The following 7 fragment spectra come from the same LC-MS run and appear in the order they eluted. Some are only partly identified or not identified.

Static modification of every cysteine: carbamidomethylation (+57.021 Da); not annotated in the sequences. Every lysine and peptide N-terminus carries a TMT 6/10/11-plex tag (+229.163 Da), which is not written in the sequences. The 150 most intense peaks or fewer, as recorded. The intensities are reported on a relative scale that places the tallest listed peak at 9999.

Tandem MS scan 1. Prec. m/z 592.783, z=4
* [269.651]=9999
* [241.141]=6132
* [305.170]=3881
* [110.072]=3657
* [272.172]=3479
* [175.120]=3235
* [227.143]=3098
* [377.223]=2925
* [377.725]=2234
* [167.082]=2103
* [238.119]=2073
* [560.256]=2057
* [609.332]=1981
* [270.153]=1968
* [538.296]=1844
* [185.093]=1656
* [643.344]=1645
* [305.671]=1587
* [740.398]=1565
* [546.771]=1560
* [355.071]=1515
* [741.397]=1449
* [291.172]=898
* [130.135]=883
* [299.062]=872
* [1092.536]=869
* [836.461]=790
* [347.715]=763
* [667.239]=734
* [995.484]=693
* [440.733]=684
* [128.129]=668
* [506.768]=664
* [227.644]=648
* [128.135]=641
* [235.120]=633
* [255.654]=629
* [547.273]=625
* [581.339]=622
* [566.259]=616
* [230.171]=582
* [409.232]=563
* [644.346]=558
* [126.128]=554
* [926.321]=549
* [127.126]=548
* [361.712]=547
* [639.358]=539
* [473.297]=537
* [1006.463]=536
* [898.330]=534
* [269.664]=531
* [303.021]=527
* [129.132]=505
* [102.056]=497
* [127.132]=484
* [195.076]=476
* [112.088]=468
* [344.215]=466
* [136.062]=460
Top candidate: GGHGAINSPSAPDAS[+79.9663]PPHHPR, probability 0.99
Modified residues: phosphorylation on S15
Bonds covered: 11 of 20
Organism: Mus musculus
Peak identities:
175.120: y1
272.172: y2
409.232: y3
643.344: y5
740.398: y6
344.215: b2
241.141: b3^2
538.296: b4
269.651: b4^2
609.332: b5
305.170: b5^2
361.712: b6^2
836.461: b7
440.733: y8-H3PO4^2
995.484: y9-H3PO4
1092.536: y10-H3PO4
546.771: y10-H3PO4^2
581.339: a5
167.082: internal SP-H2O
185.093: internal SP
235.120: internal PH
110.072: immonium H
112.088: immonium R-NH3
230.171: whole tag
126.128: tag reporter
127.126: tag reporter
127.132: tag reporter
128.129: tag reporter
128.135: tag reporter
129.132: tag reporter
130.135: tag reporter
270.153: b4^2 isotope
305.671: b5^2 isotope
547.273: y10-H3PO4^2 isotope
644.346: y5 isotope
741.397: y6 isotope

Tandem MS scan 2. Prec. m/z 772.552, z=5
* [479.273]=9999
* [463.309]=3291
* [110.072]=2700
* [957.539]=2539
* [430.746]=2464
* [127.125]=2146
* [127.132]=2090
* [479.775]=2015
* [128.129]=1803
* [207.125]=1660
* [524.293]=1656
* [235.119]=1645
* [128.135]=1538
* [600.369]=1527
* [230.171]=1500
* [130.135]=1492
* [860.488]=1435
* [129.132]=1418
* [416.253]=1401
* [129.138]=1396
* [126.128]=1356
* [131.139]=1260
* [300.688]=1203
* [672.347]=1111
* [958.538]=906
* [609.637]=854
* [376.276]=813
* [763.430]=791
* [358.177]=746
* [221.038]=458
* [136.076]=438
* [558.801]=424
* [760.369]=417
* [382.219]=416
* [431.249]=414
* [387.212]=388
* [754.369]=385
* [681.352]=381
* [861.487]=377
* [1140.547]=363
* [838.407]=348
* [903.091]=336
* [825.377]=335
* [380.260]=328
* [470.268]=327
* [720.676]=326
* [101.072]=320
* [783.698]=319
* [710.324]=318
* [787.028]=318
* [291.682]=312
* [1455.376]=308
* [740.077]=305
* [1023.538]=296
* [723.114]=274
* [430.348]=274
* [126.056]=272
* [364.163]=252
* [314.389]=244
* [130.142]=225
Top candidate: EKDTDS[+79.9663]TGSPDRDGM[+15.9949]QPS[+79.9663]PHEPPYHSK, probability 0.45; or EKDTDSTGS[+79.9663]PDRDGM[+15.9949]QPS[+79.9663]PHEPPYHSK, probability 0.20; or EKDT[+79.9663]DSTGSPDRDGM[+15.9949]QPS[+79.9663]PHEPPYHSK, probability 0.10; or EKDTDST[+79.9663]GSPDRDGM[+15.9949]QPS[+79.9663]PHEPPYHSK, probability 0.05
Peak identities, taking the likeliest candidate:
376.276: y1
463.309: y2
600.369: y3
300.688: y3^2
763.430: y4
382.219: y4^2
860.488: y5
430.746: y5^2
957.539: y6
479.273: y6^2
416.253: b3^2
524.293: b5^2
291.682: y3-H2O^2
470.268: y6-H2O^2
558.801: b6-H3PO4^2
681.352: b9-H3PO4^2
207.125: internal PH-CO
235.119: internal PH
358.177: internal PPY
364.163: internal PHE
101.072: immonium Q
110.072: immonium H
136.076: immonium Y
230.171: whole tag
126.128: tag reporter
127.125: tag reporter
127.132: tag reporter
128.129: tag reporter
128.135: tag reporter
129.132: tag reporter
129.138: tag reporter
130.135: tag reporter
130.142: tag reporter
131.139: tag reporter
431.249: y5^2 isotope
479.775: y6^2 isotope
861.487: y5 isotope
958.538: y6 isotope

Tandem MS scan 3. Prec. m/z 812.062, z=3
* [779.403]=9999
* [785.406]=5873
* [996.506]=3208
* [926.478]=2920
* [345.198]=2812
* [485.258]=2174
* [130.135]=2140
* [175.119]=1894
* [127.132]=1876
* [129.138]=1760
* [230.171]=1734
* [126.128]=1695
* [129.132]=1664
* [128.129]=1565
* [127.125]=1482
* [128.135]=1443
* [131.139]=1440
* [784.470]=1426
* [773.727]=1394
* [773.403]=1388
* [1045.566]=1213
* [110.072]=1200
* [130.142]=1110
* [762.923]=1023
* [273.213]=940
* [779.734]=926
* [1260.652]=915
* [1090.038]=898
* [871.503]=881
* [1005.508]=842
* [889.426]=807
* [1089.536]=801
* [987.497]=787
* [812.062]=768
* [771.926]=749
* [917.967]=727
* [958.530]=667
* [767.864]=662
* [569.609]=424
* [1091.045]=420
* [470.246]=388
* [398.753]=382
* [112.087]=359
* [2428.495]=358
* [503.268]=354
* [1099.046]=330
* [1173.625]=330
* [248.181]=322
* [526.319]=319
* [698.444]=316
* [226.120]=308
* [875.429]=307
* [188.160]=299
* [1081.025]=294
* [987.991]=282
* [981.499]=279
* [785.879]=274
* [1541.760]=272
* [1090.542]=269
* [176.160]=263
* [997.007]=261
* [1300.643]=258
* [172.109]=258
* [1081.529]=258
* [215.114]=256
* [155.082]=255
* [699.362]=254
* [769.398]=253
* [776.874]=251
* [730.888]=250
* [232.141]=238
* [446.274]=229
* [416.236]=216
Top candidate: DAS[+79.9663]PGRGSHSQSSSPGALTLGR, probability 0.99
Modified residues: phosphorylation on S3
Bonds covered: 14 of 21
Organism: Mus musculus
Peak identities:
175.119: y1
232.141: y2
446.274: y4
784.470: y8
871.503: y9
958.530: y10
1045.566: y11
1173.625: y12
1260.652: y13
699.362: y14^2
1541.760: y16
926.478: y19^2
345.198: b1
416.236: b2
215.114: y2-NH3
917.967: y19-NH3^2
485.258: b3-H3PO4
470.246: b8-H3PO4^2
776.874: b14-H3PO4^2
889.426: b17-H3PO4^2
779.403: precursor-H3PO4^3
812.062: precursor^3
155.082: internal PG
226.120: internal PGA
110.072: immonium H
112.087: immonium R-NH3
230.171: whole tag
126.128: tag reporter
127.125: tag reporter
127.132: tag reporter
128.129: tag reporter
128.135: tag reporter
129.132: tag reporter
129.138: tag reporter
130.135: tag reporter
130.142: tag reporter
131.139: tag reporter
779.734: precursor-H3PO4^3 isotope

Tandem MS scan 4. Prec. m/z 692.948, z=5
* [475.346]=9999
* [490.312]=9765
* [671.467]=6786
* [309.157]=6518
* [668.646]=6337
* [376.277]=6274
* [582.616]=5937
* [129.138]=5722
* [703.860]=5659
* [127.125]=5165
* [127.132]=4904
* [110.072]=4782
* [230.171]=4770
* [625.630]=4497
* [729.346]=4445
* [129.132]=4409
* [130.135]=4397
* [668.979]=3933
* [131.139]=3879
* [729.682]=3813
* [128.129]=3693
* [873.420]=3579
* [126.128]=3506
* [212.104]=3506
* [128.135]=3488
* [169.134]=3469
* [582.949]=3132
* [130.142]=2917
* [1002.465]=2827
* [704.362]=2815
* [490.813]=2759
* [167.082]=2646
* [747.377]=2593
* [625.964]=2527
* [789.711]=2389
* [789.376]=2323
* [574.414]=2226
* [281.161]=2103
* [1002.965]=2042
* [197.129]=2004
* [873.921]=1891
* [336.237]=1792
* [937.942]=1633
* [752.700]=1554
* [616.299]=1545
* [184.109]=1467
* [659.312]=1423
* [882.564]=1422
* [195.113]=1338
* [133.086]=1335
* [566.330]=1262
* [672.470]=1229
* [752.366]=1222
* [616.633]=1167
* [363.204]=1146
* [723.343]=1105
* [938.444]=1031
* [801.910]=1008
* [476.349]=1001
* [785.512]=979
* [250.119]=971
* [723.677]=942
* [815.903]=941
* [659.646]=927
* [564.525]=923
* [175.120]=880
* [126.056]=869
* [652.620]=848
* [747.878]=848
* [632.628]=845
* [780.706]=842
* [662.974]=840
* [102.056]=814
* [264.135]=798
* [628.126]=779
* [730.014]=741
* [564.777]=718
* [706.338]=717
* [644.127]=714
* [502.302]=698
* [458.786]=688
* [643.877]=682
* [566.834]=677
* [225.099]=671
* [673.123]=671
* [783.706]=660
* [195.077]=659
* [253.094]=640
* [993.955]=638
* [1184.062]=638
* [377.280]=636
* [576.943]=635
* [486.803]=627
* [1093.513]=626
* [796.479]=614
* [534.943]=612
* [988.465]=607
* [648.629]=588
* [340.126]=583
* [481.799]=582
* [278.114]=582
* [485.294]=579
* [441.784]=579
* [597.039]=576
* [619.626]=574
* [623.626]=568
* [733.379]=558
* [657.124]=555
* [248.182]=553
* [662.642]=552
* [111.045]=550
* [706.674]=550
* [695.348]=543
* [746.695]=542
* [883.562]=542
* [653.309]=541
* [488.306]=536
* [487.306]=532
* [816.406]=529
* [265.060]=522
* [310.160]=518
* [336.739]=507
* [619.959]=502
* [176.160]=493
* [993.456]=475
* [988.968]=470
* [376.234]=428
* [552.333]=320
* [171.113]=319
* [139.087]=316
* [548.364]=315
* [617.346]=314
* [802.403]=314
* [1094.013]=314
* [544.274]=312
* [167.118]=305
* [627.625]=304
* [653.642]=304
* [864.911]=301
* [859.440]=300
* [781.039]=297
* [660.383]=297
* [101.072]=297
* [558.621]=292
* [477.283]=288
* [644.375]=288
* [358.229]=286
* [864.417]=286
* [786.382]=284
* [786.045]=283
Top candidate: QKSNSQCDSHDEEIS[+79.9663]PTPPNPVVK, probability 0.90; or QKSNSQCDSHDEEISPT[+79.9663]PPNPVVK, probability 0.10
Modified residues: phosphorylation on S15
Bonds covered: 18 of 23
Organism: Mus musculus
Peak identities, taking the likeliest candidate:
376.277: y1
475.346: y2
574.414: y3
671.467: y4
336.237: y4^2
785.512: y5
882.564: y6
441.784: y6^2
490.312: y7^2
358.229: b1
458.786: b4^2
502.302: b5^2
566.330: b6^2
703.860: b8^2
747.377: b9^2
815.903: b10^2
544.274: b10^3
873.420: b11^2
582.616: b11^3
937.942: b12^2
625.630: b12^3
1002.465: b13^2
668.646: b13^3
706.338: b14^3
481.799: y7-NH3^2
695.348: b8-NH3^2
864.417: b11-H2O^2
993.456: b13-H2O^2
993.955: b13-NH3^2
1093.513: b15-H3PO4^2
167.118: internal PP-CO
169.134: internal PV-CO
184.109: internal PN-CO
195.113: internal PP
197.129: internal PV
212.104: internal PN
225.099: internal SH
253.094: internal HD
265.060: internal S[+79.9663]P
309.157: internal PPN
340.126: internal DSH
101.072: immonium Q
102.056: immonium E
110.072: immonium H
230.171: whole tag
126.128: tag reporter
127.125: tag reporter
127.132: tag reporter
128.129: tag reporter
128.135: tag reporter
129.132: tag reporter
129.138: tag reporter
130.135: tag reporter
130.142: tag reporter
131.139: tag reporter
310.160: internal PPN isotope
336.739: y4^2 isotope
377.280: y1 isotope
476.349: y2 isotope
490.813: y7^2 isotope
566.834: b6^2 isotope
582.949: b11^3 isotope
625.964: b12^3 isotope
668.979: b13^3 isotope
672.470: y4 isotope
704.362: b8^2 isotope
706.674: b14^3 isotope
747.878: b9^2 isotope
816.406: b10^2 isotope
864.911: b11-H2O^2 isotope
873.921: b11^2 isotope
883.562: y6 isotope
938.444: b12^2 isotope
1002.965: b13^2 isotope
1094.013: b15-H3PO4^2 isotope

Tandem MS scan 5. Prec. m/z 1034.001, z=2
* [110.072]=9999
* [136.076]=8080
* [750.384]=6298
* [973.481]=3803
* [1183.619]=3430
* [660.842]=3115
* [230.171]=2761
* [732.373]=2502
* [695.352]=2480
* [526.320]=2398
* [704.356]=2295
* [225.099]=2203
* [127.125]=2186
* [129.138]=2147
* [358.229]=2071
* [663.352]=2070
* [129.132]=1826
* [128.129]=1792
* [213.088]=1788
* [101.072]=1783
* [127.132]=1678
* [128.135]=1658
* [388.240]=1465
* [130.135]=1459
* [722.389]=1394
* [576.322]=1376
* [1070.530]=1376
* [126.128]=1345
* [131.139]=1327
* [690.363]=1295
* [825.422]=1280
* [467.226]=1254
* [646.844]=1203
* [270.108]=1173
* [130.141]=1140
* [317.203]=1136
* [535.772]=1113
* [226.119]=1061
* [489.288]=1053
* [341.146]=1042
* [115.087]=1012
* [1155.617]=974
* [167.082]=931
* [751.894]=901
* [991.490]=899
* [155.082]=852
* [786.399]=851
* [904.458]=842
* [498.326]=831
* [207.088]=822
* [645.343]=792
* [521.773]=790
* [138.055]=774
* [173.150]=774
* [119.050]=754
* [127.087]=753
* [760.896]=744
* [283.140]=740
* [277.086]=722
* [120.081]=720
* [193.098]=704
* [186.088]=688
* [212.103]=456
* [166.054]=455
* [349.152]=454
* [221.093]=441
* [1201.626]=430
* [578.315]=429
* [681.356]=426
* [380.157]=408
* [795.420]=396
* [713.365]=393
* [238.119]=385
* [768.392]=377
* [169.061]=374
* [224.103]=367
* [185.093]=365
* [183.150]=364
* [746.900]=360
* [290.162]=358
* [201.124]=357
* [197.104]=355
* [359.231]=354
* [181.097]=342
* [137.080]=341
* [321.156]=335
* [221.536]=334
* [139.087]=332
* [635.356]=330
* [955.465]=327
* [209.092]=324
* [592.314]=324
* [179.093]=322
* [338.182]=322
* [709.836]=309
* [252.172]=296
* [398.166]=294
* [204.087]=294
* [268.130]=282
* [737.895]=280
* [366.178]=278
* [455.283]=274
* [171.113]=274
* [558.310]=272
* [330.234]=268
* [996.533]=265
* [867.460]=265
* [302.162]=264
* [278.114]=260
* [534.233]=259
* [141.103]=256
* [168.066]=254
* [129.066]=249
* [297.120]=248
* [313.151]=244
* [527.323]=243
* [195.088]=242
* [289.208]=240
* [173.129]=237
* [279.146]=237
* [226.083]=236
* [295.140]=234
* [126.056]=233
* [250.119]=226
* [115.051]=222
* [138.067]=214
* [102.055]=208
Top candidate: SATSSSPGS[+79.9663]PIHSLETSL, probability 0.99
Modified residues: phosphorylation on S9
Bonds covered: 10 of 17
Peak identities:
786.399: y7
996.533: y9
317.203: b1
388.240: b2
489.288: b3
576.322: b4
663.352: b5
750.384: b6
904.458: b8
709.836: b12^2
201.124: y2-H2O
768.392: y7-H2O
558.310: b4-H2O
645.343: b5-H2O
732.373: b6-H2O
973.481: b9-H3PO4
1070.530: b10-H3PO4
1183.619: b11-H3PO4
660.842: b12-H3PO4^2
704.356: b13-H3PO4^2
760.896: b14-H3PO4^2
825.422: b15-H3PO4^2
289.208: a1
635.356: a5
722.389: a6
127.087: internal PG-CO
155.082: internal PG
167.082: internal SP-H2O
185.093: internal SP
197.104: internal HS-CO
207.088: internal HS-H2O
225.099: internal HS
338.182: internal IHS
467.226: internal HSLE
102.055: immonium E
110.072: immonium H
230.171: whole tag
126.128: tag reporter
127.125: tag reporter
127.132: tag reporter
128.129: tag reporter
128.135: tag reporter
129.132: tag reporter
129.138: tag reporter
130.135: tag reporter
130.141: tag reporter
131.139: tag reporter

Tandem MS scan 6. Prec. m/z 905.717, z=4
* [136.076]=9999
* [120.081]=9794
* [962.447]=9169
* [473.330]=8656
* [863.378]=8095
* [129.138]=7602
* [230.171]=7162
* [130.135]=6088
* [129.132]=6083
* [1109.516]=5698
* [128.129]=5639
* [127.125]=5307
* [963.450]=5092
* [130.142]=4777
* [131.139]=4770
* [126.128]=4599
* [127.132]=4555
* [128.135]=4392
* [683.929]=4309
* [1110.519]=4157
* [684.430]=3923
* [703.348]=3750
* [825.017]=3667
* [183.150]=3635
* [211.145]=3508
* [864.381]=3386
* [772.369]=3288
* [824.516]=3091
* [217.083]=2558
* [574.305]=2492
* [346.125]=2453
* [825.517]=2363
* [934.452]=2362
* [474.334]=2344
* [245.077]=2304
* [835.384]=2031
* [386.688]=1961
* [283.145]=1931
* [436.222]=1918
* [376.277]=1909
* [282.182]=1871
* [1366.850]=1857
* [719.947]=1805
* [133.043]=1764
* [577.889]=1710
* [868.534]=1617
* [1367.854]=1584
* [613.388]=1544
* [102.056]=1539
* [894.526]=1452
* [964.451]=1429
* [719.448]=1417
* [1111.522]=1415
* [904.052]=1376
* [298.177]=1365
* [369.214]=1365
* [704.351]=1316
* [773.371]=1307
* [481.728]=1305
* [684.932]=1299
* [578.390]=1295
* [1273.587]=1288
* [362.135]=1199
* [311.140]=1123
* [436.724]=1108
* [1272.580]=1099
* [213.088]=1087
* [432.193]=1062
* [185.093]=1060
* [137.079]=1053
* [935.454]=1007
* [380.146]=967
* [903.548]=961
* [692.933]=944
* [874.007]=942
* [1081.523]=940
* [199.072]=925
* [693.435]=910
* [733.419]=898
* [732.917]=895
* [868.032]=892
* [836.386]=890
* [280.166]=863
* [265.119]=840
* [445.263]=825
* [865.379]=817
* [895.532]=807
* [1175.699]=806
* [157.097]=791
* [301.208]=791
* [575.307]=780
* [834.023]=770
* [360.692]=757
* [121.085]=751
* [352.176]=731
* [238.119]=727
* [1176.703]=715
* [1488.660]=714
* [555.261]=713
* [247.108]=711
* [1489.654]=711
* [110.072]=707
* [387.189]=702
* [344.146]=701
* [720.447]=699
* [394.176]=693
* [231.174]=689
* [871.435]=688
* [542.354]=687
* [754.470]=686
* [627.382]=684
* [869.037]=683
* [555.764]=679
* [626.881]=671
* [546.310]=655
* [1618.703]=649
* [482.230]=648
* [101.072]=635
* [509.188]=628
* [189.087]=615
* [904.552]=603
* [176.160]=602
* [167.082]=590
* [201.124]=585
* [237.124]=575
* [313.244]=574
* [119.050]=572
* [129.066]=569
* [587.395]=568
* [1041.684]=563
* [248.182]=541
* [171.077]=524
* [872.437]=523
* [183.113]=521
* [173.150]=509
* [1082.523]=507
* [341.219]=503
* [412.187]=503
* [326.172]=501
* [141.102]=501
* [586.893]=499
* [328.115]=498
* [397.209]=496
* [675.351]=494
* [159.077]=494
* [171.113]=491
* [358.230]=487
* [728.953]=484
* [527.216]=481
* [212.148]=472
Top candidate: AGSEECVFYTDEVASPLAPDLAKAS[+79.9663]PK, probability 0.99
Modified residues: phosphorylation on S25
Bonds covered: 14 of 26
Organism: Mus musculus
Peak identities:
376.277: y1
473.330: y2
626.881: y7^2
732.917: y9^2
301.208: b1
358.230: b2
445.263: b3
574.305: b4
703.348: b5
863.378: b6
962.447: b7
1109.516: b8
1272.580: b9
1488.660: b11
542.354: y3-H3PO4
613.388: y4-H3PO4
1041.684: y6-H3PO4
577.889: y7-H3PO4^2
1366.850: y9-H3PO4
683.929: y9-H3PO4^2
719.448: y10-H3PO4^2
824.516: y12-H3PO4^2
868.032: y13-H3PO4^2
903.548: y14-H3PO4^2
546.310: a4
675.351: a5
835.384: a6
934.452: a7
1081.523: a8
157.097: internal SP-CO
159.077: internal AS
167.082: internal SP-H2O
171.113: internal VA
183.150: internal PL-CO
185.093: internal SP
189.087: internal SE-CO
199.072: internal SE-H2O
211.145: internal PL
213.088: internal PD
217.083: internal SE
237.124: internal YT-CO
245.077: internal DE
247.108: internal YT-H2O
265.119: internal YT
280.166: internal SPL-H2O
282.182: internal PLA
283.145: internal FY-CO
298.177: internal SPL
311.140: internal FY
326.172: internal PDL
328.115: internal SEE-H2O
344.146: internal DEV
346.125: internal SEE
362.135: internal YTD-H2O
369.214: internal ASPL
380.146: internal YTD
387.189: internal EVAS
394.176: internal FYT-H2O
397.209: internal LAPD
412.187: internal FYT
509.188: internal YTDE
527.216: internal FYTD
754.470: internal PDLAK
102.056: immonium E
120.081: immonium F
133.043: immonium C(cam)
136.076: immonium Y
230.171: whole tag
126.128: tag reporter
127.125: tag reporter
127.132: tag reporter
128.129: tag reporter
128.135: tag reporter
129.132: tag reporter
129.138: tag reporter
130.135: tag reporter
130.142: tag reporter
131.139: tag reporter
121.085: immonium F isotope
137.079: immonium Y isotope
212.148: internal PL isotope
231.174: whole tag isotope
474.334: y2 isotope
575.307: b4 isotope
578.390: y7-H3PO4^2 isotope
627.382: y7^2 isotope
684.430: y9-H3PO4^2 isotope
684.932: y9-H3PO4^2 2nd isotope
704.351: b5 isotope
719.947: y10-H3PO4^2 isotope
720.447: y10-H3PO4^2 2nd isotope
733.419: y9^2 isotope
825.017: y12-H3PO4^2 isotope
825.517: y12-H3PO4^2 2nd isotope
836.386: a6 isotope
864.381: b6 isotope
865.379: b6 2nd isotope
868.534: y13-H3PO4^2 isotope
869.037: y13-H3PO4^2 2nd isotope
904.052: y14-H3PO4^2 isotope
904.552: y14-H3PO4^2 2nd isotope
935.454: a7 isotope
963.450: b7 isotope
964.451: b7 2nd isotope
1082.523: a8 isotope
1110.519: b8 isotope
1111.522: b8 2nd isotope
1273.587: b9 isotope
1367.854: y9-H3PO4 isotope
1489.654: b11 isotope

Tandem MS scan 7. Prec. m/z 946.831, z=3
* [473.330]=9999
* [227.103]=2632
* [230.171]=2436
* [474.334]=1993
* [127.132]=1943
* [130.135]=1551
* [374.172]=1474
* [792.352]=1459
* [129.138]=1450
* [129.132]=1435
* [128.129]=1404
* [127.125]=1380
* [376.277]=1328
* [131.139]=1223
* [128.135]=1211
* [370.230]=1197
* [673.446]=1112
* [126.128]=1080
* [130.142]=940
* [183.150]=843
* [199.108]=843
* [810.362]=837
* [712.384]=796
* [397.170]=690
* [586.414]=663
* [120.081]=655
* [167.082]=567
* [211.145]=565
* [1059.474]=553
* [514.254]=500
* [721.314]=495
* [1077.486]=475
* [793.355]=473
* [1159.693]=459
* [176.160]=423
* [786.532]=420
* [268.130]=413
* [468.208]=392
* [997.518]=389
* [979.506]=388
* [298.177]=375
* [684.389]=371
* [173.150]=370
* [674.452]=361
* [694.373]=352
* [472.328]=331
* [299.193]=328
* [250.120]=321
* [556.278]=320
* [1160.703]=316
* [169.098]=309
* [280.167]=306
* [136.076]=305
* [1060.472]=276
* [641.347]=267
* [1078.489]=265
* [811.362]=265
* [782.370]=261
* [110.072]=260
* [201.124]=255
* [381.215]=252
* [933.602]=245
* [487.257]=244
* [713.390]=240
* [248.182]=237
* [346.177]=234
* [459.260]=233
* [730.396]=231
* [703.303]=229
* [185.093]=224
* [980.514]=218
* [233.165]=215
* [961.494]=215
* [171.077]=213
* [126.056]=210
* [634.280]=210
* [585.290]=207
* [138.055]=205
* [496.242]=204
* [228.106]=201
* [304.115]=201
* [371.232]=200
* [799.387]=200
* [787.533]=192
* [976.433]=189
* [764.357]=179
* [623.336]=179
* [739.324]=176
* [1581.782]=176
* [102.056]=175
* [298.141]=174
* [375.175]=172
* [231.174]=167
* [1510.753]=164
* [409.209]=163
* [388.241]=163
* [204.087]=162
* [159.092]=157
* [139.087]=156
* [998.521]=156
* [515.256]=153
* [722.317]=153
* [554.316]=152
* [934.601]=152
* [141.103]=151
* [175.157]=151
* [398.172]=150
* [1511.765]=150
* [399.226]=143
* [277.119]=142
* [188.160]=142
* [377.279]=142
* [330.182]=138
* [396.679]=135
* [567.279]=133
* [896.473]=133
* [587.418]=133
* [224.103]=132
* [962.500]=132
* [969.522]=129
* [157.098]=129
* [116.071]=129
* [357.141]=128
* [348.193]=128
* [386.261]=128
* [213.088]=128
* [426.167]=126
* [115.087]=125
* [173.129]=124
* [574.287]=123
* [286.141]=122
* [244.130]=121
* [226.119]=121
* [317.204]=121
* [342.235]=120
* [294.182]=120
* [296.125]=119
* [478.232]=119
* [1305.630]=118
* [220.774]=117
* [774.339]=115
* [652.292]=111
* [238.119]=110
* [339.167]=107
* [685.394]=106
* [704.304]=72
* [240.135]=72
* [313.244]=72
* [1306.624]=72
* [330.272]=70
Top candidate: S[+79.9663]APSSAPSTPLSTDAPEFLSIPK, probability 0.85; or SAPS[+79.9663]SAPSTPLSTDAPEFLSIPK, probability 0.15
Modified residues: phosphorylation on S1
Bonds covered: 13 of 22
Organism: Mus musculus
Peak identities, taking the likeliest candidate:
376.277: y1
473.330: y2
586.414: y3
673.446: y4
786.532: y5
933.602: y6
1159.693: y8
397.170: b1
468.208: b2
652.292: b4
739.324: b5
810.362: b6
1305.630: b11
370.230: b2-H3PO4
554.316: b4-H3PO4
634.280: b4-H2O
641.347: b5-H3PO4
721.314: b5-H2O
712.384: b6-H3PO4
792.352: b6-H2O
896.473: b8-H3PO4
976.433: b8-H2O
997.518: b9-H3PO4
1077.486: b9-H2O
1510.753: b14-H3PO4
782.370: a6
141.103: internal AP-CO
157.098: internal PS-CO
167.082: internal PS-H2O
169.098: internal AP
173.129: internal LS-CO
183.150: internal PL-CO
185.093: internal PS
199.108: internal TP
201.124: internal LS
211.145: internal PL
227.103: internal PE
268.130: internal PST-H2O
277.119: internal EF
280.167: internal PLS-H2O
286.141: internal PST
298.141: internal APE
298.177: internal PLS
304.115: internal STD
330.182: internal FLS-H2O
348.193: internal FLS
374.172: internal PEF
399.226: internal STPL
487.257: internal PEFL
514.254: internal PLSTD
574.287: internal PEFLS
585.290: internal PLSTDA
102.056: immonium E
120.081: immonium F
230.171: whole tag
126.128: tag reporter
127.125: tag reporter
127.132: tag reporter
128.129: tag reporter
128.135: tag reporter
129.132: tag reporter
129.138: tag reporter
130.135: tag reporter
130.142: tag reporter
131.139: tag reporter
228.106: internal PE isotope
231.174: whole tag isotope
371.232: b2-H3PO4 isotope
375.175: internal PEF isotope
377.279: y1 isotope
398.172: b1 isotope
474.334: y2 isotope
515.256: internal PLSTD isotope
587.418: y3 isotope
674.452: y4 isotope
713.390: b6-H3PO4 isotope
722.317: b5-H2O isotope
787.533: y5 isotope
793.355: b6-H2O isotope
811.362: b6 isotope
934.601: y6 isotope
998.521: b9-H3PO4 isotope
1078.489: b9-H2O isotope
1160.703: y8 isotope
1306.624: b11 isotope
1511.765: b14-H3PO4 isotope

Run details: The material is from Mus musculus. Recorded for this sample: method: TMT labelled, phosphopeptide enrichment, LC-MS/MS. For digestion, trypsin was used. Peptides were fragmented with HCD.